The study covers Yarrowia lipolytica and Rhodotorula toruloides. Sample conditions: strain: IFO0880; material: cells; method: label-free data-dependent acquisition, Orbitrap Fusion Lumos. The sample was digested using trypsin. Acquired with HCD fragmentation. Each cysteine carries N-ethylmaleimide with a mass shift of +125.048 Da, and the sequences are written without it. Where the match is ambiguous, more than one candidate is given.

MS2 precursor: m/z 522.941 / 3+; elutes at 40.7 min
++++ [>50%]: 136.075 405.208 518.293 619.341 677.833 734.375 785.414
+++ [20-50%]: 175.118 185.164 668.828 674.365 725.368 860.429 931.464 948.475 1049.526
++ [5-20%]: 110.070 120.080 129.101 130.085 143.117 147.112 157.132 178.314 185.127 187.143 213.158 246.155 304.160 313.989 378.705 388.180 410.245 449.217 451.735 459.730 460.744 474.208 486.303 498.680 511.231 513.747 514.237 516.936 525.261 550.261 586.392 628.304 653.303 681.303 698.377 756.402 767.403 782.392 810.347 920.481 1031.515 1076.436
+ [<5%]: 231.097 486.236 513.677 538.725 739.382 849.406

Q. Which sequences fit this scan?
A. VLVRDDSYTITER [99%]

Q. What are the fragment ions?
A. 175.118 [y(1) +R] | 304.160 [y(2) +E] | 405.208 [y(3) +T] | 518.293 [y(4) +I] | 619.341 [y(5) +T] | 628.304 [y(10) 2+] | 677.833 [y(11) 2+ +V] | 734.375 [y(12) 2+ +L] | 213.158 [b(2) +VL] | 698.377 [b(6)] | 785.414 [b(7) +S] | 948.475 [b(8) +Y] | 1049.526 [b(9) +T] | 525.261 [b(9) 2+] | 388.180 [y(3)-NH3] | 668.828 [y(11)-H2O 2+] | 725.368 [y(12)-H2O 2+] | 767.403 [b(7)-H2O] | 1031.515 [b(9)-H2O] | 185.164 [a(2)] | 920.481 [a(8)] | 516.936 [precursor-H2O 3+] | 231.097 [int. TE] | 136.075 [imm(Y)]

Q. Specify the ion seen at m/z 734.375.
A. The peak at m/z 734.375 is the ion y(12) 2+, which here means the last 12 residues (LVRDDSYTITER), charge 2+.

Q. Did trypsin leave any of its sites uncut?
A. Cleavage was missed after R4, for a total of 1.